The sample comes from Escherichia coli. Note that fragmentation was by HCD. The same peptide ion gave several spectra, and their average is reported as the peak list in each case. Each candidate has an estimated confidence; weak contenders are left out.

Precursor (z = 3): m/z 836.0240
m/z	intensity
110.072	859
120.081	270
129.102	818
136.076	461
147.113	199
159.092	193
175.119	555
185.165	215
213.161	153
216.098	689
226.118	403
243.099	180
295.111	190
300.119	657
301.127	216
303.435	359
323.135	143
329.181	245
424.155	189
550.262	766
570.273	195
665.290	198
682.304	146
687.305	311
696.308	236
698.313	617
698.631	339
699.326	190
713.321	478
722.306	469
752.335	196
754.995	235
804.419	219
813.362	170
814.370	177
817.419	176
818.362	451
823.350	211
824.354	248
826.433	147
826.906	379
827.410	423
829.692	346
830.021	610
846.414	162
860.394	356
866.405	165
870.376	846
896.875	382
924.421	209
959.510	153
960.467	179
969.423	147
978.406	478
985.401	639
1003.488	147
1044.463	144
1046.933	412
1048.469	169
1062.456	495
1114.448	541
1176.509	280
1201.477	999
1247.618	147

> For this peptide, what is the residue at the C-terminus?
R, arginine.

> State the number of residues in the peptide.
It contains 21 residues.

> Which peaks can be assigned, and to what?
110.07 (H immonium), 120.08 (F immonium), 136.08 (Y immonium), 175.12 (y1), 295.11 (internal YM), 570.27 (y4), 665.29 (y11^2), 696.31 (b6-H2O), 722.31 (y12^2), 752.34 (b13-H2O^2), 813.36 (y6), 814.37 (y6 13C), 823.35 (y14^2), 830.02 (prec-H2O^3), 870.38 (y7), 896.88 (y15^2), 985.40 (y8), 1114.45 (y9), 1201.48 (y10)

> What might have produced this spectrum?
VDGLHY(+28.99)FSDNKSEDGDQTYMR
Est. probability: 99%
Competing matches: none

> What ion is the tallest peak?
That peak, m/z 1201.477, is y10: the last 10 residues (SEDGDQTYMR), charge 1+.

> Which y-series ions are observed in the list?
y1, y4, y6, y7, y8, y9, y10, y11, y12, y14 and y15.

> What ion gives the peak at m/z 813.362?
At m/z 813.362 the ion is y6, which denotes the last 6 residues (DQTYMR), charge 1+.